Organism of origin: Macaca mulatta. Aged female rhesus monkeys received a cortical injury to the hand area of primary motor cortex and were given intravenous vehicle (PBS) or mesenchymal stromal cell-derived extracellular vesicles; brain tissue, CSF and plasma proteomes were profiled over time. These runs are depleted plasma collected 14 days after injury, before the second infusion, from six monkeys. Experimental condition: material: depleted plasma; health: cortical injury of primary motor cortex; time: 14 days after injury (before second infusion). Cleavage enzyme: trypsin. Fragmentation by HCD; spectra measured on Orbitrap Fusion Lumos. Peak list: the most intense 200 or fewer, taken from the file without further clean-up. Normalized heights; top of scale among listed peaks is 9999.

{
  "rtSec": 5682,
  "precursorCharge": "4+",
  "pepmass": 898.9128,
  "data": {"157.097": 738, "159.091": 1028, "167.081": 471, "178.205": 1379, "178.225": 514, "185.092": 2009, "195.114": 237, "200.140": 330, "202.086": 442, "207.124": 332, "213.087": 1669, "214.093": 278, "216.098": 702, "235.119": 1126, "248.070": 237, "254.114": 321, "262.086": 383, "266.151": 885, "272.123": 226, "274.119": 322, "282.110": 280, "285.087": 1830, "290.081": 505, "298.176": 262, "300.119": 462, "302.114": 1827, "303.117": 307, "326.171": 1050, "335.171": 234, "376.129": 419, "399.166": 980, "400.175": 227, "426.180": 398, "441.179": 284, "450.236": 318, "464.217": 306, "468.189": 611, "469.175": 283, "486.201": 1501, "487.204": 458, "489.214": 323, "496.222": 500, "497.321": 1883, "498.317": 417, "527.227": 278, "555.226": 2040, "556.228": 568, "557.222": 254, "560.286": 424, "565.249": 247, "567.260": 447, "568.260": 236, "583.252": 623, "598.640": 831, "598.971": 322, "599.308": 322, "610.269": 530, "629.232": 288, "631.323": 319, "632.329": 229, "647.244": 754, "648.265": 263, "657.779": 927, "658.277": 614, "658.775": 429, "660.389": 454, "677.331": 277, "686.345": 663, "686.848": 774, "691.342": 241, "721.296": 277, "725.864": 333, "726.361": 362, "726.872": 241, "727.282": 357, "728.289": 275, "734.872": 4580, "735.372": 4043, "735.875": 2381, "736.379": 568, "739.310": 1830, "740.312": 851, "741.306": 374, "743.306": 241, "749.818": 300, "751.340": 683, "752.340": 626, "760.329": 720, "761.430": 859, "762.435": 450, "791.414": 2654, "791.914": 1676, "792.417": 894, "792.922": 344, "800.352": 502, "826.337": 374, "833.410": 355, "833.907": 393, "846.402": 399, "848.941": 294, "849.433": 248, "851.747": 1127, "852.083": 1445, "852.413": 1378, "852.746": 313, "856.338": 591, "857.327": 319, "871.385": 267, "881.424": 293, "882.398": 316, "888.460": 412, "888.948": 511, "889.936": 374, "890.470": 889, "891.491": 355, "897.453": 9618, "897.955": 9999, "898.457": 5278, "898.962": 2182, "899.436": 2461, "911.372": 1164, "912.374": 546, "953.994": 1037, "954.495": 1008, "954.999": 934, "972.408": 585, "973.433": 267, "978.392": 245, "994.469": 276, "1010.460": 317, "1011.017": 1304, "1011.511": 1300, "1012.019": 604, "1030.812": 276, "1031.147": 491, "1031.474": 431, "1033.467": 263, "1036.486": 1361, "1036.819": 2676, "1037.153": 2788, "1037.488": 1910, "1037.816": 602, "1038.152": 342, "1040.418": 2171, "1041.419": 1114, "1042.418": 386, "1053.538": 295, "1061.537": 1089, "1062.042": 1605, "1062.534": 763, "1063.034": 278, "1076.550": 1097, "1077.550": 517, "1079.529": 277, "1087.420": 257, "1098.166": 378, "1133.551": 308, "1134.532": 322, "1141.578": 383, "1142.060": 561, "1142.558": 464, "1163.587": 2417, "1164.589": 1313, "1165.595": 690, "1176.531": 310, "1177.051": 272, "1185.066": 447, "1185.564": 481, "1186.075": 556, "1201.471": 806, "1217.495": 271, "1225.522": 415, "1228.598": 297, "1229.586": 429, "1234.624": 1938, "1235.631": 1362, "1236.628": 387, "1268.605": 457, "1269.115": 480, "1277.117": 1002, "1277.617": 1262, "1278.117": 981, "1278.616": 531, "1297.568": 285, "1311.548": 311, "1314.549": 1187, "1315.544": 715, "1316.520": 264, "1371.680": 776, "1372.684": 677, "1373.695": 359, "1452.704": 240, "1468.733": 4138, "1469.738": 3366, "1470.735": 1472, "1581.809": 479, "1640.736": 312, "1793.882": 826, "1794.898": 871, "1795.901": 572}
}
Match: WDPSPPAC(cam)EPSSC(cam)TNLPDIPHASWETYPRPK
Chance of being right: 99%
PTMs: carbamidomethylation on C8 and carbamidomethylation on C13 | Theoretical neutral mass: 3591.6187 Da | Mass error: +0.9 ppm | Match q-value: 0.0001 | Neutral mass: 3591.622 Da | Stretches of unproven order: W1-D2, P6-A7, P17-D18, P28-K31
Matched peaks:
internal PS-CO 157.10
imm. W 159.09
internal PS-H2O 167.08
internal PS 185.09
internal PP 195.11
internal PH-CO 207.12
internal DP 213.09
internal DP iso1 214.09
internal TN 216.10
internal PH 235.12
internal SC(cam) 248.07
internal PSS-H2O 254.11
internal C(cam)T 262.09
internal PPA 266.15
internal PSS 272.12
a2 274.12
internal DPS-H2O 282.11
internal C(cam)E 290.08
internal DPS 300.12
b2 302.11
b2 iso1 303.12
internal LPD 326.17
internal C(cam)TN 376.13
b3 399.17
internal PPAC(cam) 426.18
internal PSPPA 450.24
b4-H2O 468.19
b4 486.20
b4 iso1 487.20
internal C(cam)TNL 489.21
y4 497.32
internal PPAC(cam)E 555.23
internal PPAC(cam)E iso1 556.23
internal PDIPH 560.29
b5 583.25
y15+++ 598.64
y15+++ iso1 598.97
y15+++ iso2 599.31
internal PSPPAC(cam) 610.27
internal PDIPHA 631.32
internal PDIPHA iso1 632.33
internal PSSC(cam)TN 647.24
y5 660.39
y11-H2O++ 677.33
y11++ 686.35
y11++ iso1 686.85
y12-H2O++ 725.86
y12-NH3++ 726.36
y12++ 734.87
y12++ iso1 735.37
y12++ iso2 735.88
y12++ iso3 736.38
b7 751.34
b7 iso1 752.34
y6 761.43
y6 iso1 762.44
y13++ 791.41
y13++ iso1 791.91
y13++ iso2 792.42
y13++ iso3 792.92
y22+++ 851.75
y22+++ iso1 852.08
y22+++ iso2 852.41
y22+++ iso3 852.75
y15-NH3++ 888.95
y7 890.47
b8 911.37
b8 iso1 912.37
y16++ 953.99
y16++ iso1 954.50
y16++ iso2 955.00
y17++ 1011.02
y17++ iso1 1011.51
y17++ iso2 1012.02
y27+++ 1036.49
y27+++ iso1 1036.82
y27+++ iso2 1037.15
y27+++ iso3 1037.49
b9 1040.42
b9 iso1 1041.42
b9 iso2 1042.42
y18++ 1061.54
y18++ iso1 1062.04
y8 1076.55
y8 iso1 1077.55
y9 1163.59
y9 iso1 1164.59
y9 iso2 1165.60
y20++ 1185.07
y20++ iso1 1185.56
y20++ iso2 1186.08
y21++ 1228.60
y10 1234.62
y10 iso1 1235.63
y10 iso2 1236.63
y22-NH3++ 1268.61
y22-NH3++ iso1 1269.12
y22++ 1277.12
y22++ iso1 1277.62
y22++ iso2 1278.12
y22++ iso3 1278.62
b12 1311.55
y11 1371.68
y11 iso1 1372.68
y11 iso2 1373.70
y12 1468.73
y12 iso1 1469.74
y12 iso2 1470.74
y13 1581.81
y15 1793.88
y15 iso1 1794.90
y15 iso2 1795.90